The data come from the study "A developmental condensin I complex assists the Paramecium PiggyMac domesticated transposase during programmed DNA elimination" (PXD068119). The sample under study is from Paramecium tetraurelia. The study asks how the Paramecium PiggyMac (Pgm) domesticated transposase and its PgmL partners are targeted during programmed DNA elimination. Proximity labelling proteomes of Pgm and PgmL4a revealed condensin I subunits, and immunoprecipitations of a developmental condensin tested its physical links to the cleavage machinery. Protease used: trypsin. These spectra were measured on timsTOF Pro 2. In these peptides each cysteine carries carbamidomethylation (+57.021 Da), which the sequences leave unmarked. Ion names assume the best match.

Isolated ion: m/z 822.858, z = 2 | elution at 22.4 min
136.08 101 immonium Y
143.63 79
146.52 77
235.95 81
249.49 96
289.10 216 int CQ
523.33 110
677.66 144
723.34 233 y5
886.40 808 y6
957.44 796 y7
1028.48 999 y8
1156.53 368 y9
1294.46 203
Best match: AECQQAAYEYQQR
Assignment confidence: fairly high
Other contenders: none
PTMs: only the fixed ones | Elemental formula: C68H101N21O25S | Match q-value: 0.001 | Observed mass: 1643.701 Da